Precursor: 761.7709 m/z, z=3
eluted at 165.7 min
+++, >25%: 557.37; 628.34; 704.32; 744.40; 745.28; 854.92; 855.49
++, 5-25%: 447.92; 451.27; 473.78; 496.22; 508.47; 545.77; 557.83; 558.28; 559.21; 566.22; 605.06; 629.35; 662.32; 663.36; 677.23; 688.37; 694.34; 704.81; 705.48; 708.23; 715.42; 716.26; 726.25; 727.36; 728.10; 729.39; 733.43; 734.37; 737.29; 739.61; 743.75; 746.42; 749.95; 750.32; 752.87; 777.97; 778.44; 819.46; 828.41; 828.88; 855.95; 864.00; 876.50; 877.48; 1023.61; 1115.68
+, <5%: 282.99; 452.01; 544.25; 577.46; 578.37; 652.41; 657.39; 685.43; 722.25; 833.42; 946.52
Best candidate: (tmtpro)-AVSVTALSVQFFTAPTLAR
Posterior probability: 90%
Modified residues: a TMTpro tag on the N-terminus
Calculated monoisotopic mass: 2282.2959 Da
Mass error: -2.2 ppm
Bond coverage: 7 of 18
Protein: E3 ubiquitin-protein ligase UBR2 (UBR2, Q8IWV8)
Protein's organism: Homo sapiens
Precursor neutral mass: 2282.291 Da
Annotation:
ion	m/z
b3-H2O	544.25
y5	557.37
b9-H2O(2+)	557.83
y6	628.34
y6 M+1	629.35
b11(2+)	704.32
y13(2+)	726.25
y7	729.39
b5-H2O	744.40
b5-H2O M+1	745.28
b12(2+)	778.44
b13-H2O(2+)	819.46
b13(2+)	828.41
b6	833.42
b14-H2O(2+)	854.92
b14(2+)	864.00
y8	876.50
y8 M+1	877.48
b7	946.52
y9	1023.61

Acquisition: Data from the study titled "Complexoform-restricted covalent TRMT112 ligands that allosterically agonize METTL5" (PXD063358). The specimen is from Homo sapiens. Recorded for this sample: strain: Ramos; material: cells; extract: streptavidin enrichment of probe-labelled proteins (protein-directed ABPP); method: TMT multiplex, MS3, Orbitrap; multiplexed conditions: DMSO or competitors FWG-1A, FWG-1B, FWG-2A, FWG-2B (50 µM, 3 h) followed by alkyne probes FWG-3A, FWG-3B, FWG-4A, FWG-4B (10 µM, 1 h); fraction: 03. The digesting enzyme was trypsin. The fragments were produced by CID. Fragment tolerance: 0.5 m/z.